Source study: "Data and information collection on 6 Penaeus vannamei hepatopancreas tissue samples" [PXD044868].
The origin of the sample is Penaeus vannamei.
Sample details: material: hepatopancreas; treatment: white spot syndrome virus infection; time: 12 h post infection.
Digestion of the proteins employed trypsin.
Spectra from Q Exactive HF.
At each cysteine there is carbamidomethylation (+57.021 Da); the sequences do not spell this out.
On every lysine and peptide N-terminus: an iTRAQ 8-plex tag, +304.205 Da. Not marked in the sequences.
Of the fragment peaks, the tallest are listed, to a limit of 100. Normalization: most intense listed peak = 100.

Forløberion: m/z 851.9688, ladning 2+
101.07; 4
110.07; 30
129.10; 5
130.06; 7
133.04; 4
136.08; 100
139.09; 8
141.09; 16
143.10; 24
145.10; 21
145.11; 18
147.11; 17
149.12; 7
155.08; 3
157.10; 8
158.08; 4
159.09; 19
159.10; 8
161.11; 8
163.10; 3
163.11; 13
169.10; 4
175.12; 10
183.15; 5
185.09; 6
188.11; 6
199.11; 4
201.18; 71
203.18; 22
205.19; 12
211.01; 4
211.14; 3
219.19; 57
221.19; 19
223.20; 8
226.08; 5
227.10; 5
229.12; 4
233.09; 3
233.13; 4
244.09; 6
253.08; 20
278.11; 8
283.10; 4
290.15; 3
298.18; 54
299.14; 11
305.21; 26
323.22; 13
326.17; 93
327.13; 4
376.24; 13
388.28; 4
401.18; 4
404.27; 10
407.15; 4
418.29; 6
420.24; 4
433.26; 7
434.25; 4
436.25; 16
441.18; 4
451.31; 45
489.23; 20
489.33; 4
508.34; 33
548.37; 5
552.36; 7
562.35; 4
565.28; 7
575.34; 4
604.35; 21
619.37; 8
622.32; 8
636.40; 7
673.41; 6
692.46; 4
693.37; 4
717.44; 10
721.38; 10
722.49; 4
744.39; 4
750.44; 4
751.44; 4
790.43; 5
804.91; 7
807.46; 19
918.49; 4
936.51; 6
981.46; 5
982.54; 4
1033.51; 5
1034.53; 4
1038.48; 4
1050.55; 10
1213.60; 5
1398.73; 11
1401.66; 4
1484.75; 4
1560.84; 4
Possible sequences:
- MEGVMEGLTK [90%]
Modifications: only the fixed ones
Mass error: -1.4 ppm
Bonds covered: 7 of 9
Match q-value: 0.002
Protein: Titin (C7M84_010820, A0A3R7NZ48)
Residues: 714-723
Observed mass: 1701.923 Da
Fragment annotation:
cleaved tag	305.21
b1	436.25
y1	451.31
y2	552.36
b3	622.32
b4	721.38
b6	981.46
y6	982.54
b7	1038.48